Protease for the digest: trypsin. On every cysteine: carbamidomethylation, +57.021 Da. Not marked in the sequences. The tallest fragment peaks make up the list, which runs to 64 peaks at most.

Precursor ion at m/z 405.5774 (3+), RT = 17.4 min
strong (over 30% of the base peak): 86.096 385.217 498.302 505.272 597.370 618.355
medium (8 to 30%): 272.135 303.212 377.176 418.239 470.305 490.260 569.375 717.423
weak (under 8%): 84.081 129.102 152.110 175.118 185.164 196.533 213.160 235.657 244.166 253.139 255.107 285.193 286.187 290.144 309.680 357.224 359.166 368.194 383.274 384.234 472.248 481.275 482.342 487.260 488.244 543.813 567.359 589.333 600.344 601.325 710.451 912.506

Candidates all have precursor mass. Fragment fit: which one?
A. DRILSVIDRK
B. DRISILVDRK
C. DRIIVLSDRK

It's C: DRIIVLSDRK. Matching the b and y ions to the spectrum gives 8 for A, 7 for B and 14 for C.

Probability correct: 99%
Fragment assignments:
mz,ion
84.08,K-NH3 immonium
86.10,L/I immonium
129.10,y1-H2O
152.11,y2++
185.16,internal IV-CO
213.16,internal IV
253.14,y4++
255.11,b2-NH3
272.14,b2
286.19,y2-NH3
303.21,y2
309.68,y5++
357.22,a3
359.17,internal SDR
368.19,b3-NH3
383.27,internal RII
385.22,b3
418.24,y3
470.31,a4
472.25,internal LSDR
481.28,b4-NH3
482.34,internal RIIV
487.26,y4-H2O
488.24,y4-NH3
498.30,b4
505.27,y4
569.38,a5
597.37,b5
600.34,y5-H2O
601.33,y5-NH3
618.36,y5
710.45,b6
717.42,y6
912.51,b8